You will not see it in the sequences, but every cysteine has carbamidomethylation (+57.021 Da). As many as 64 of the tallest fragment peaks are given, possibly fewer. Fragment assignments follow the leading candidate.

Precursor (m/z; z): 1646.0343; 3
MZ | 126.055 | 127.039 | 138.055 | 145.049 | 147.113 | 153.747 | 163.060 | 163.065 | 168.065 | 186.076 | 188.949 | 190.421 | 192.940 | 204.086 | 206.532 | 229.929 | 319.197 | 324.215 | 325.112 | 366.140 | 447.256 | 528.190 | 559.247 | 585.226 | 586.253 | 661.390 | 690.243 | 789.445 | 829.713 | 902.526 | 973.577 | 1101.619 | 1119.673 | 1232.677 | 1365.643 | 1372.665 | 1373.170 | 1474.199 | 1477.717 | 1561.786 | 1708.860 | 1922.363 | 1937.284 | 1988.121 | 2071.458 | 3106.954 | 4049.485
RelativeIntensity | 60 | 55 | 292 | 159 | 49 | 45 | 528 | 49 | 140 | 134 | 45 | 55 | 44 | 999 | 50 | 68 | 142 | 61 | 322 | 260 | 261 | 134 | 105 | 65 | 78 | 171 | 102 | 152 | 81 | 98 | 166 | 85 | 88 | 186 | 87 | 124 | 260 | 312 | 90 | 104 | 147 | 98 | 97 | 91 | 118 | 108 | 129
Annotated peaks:
| m/z | ion |
|---|---|
| 138.06 | HexNAc fragment oxonium |
| 147.11 | y1 |
| 168.07 | HexNAc-2H2O oxonium |
| 186.08 | HexNAc-H2O oxonium |
| 204.09 | HexNAc oxonium |
| 319.20 | y3 |
| 366.14 | HexHexNAc oxonium |
| 447.26 | y4 |
| 528.19 | Hex2HexNAc oxonium |
| 586.25 | b6 |
| 661.39 | y6 |
| 789.45 | y7 |
| 902.53 | y8 |
| 973.58 | y9 |
| 1101.62 | y10 |
| 1232.68 | y11 |
| 1372.67 | Y0++ |
| 1373.17 | Y0++ M+1 |
| 1474.20 | Y1++ |
| 1561.79 | y14 |
| 1708.86 | y15 |
Sequence: NSQAN[+2190.7932]ASYSLFDDVMQALQTLQTAK via the M+1 peak
Confidence: 90%
Elemental formula: C201H324N38O102S
Theoretical neutral mass: 4934.1055 Da
Bonds covered: 12 of 24
Protein match: Glucan 1,3-beta-glucosidase BGL2 (BGL2, Q5AMT2)
Position in protein: 193-217
Stretches of unproven order: N1-A6, S7-L10, D12-V14, T20-L21, T23-A24

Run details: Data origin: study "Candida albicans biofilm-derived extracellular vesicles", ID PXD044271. The analysed material came from Candida albicans. Sample details: strain: SC5314; material: biofilm-derived extracellular vesicles; medium: RPMI 1640 with HEPES; time: 48 h biofilm growth. Proteolytic enzyme: trypsin. The data come from Q Exactive HF.